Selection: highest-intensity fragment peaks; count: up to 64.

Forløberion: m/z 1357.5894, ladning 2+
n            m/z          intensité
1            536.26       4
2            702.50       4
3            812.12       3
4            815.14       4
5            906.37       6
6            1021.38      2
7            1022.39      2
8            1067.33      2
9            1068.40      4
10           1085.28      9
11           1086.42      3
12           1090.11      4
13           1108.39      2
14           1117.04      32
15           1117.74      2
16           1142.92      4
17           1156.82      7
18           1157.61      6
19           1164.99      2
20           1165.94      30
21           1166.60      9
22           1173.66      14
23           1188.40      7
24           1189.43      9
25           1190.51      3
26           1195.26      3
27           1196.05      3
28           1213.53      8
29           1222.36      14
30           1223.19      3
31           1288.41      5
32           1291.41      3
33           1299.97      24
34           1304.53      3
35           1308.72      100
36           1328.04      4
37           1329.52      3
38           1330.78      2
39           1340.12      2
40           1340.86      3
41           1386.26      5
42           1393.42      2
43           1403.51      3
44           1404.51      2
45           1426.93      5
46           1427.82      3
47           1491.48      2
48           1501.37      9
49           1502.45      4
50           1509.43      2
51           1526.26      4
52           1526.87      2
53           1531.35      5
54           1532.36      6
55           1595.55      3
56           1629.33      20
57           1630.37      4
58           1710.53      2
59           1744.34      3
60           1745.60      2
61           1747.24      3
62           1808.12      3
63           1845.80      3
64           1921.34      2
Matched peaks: y7 = 906.37, y8 = 1021.38, y9 = 1188.40, y11 = 1386.26, y12 = 1501.37, y14 = 1629.33, y14++ = 815.14, y20++ = 1165.94, y21++ = 1222.36, b10 = 1085.28, y9-H3PO4 = 1090.11, y10-H3PO4 = 1189.43, y11-H3PO4 = 1288.41, y12-H3PO4 = 1403.51, y14-H3PO4 = 1531.35, y21-H3PO4++ = 1173.66, b10-H2O = 1067.33, b12-H2O = 1195.26, b15-NH3 = 1509.43, b16-H3PO4 = 1595.55, b17-H3PO4 = 1710.53, y20-H3PO4++ or y19++ = 1117.04, b12 or y21-H2O++ = 1213.53, parent-H3PO4++ = 1308.72, b10 isotope = 1086.42, y10-H3PO4 isotope = 1190.51, y12-H3PO4 isotope = 1404.51, y12 isotope = 1502.45, y14 isotope = 1630.37
Best hit: NGVLPDC(+57.02)LTDGADVVS(+79.97)DLEQEEMK - 90%
Calculated monoisotopic mass: 2713.1500 Da; Precursor mass error: +5.2 ppm; Intensity explained: 69%; Bond coverage: 8 of 23; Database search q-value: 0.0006; Source protein: Cilia- and flagella-associated protein 36 (Cfap36, Q8C6E0); Position in protein: 132-155; Organism: Mus musculus; Neutral mass: 2713.164 Da

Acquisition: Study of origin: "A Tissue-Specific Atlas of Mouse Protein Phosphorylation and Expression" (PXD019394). The analysed material came from Mus musculus. Proteolysis was carried out with trypsin. Fragment spectra were generated by CID and measured on LTQ Orbitrap. Fragment tolerance: 0.5 m/z.